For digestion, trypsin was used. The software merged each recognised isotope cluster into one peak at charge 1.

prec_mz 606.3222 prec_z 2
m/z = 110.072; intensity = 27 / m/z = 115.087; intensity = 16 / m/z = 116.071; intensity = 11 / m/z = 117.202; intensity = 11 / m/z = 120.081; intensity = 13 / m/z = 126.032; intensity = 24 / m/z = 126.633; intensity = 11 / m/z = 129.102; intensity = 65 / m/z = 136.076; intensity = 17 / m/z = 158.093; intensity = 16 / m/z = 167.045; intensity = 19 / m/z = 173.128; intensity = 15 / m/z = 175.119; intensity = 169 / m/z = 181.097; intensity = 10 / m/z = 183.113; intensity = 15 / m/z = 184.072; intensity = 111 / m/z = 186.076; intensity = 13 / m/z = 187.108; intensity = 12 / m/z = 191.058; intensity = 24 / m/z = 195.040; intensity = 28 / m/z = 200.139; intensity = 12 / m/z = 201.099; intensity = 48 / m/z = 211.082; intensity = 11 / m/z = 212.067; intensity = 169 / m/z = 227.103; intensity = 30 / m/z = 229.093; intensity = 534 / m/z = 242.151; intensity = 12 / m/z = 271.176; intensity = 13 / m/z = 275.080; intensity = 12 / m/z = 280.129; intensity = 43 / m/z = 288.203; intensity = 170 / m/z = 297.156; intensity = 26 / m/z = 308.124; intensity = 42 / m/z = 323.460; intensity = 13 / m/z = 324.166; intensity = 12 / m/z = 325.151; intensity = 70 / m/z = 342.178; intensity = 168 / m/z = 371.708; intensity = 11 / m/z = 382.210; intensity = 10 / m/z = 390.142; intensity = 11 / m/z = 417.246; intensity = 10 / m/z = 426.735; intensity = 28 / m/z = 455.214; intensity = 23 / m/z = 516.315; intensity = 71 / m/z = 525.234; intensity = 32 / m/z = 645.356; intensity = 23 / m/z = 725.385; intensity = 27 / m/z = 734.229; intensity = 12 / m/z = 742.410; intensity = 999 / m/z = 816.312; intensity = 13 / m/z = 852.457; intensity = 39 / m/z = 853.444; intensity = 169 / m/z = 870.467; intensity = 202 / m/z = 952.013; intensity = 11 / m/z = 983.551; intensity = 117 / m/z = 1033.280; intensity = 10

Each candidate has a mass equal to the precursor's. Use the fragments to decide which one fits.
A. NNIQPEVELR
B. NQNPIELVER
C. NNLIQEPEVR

Best fit: A

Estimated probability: 99%
Marked peaks:
742.410: y6
229.093: b2
870.467: y7
288.203: y2
853.444: y7-NH3
212.067: b2-NH3
175.119: y1
342.178: b3
983.551: y8
516.315: y4
325.151: b3-NH3
201.099: a2
852.457: y7-H2O
227.103: int PE
426.735: y7-H2O^2
725.385: y6-NH3
455.214: int PEVE
645.356: y5
158.093: y1-NH3
271.176: y2-NH3
242.151: int IQ
324.166: b3-H2O
211.082: b2-H2O
371.708: y6^2
417.246: y3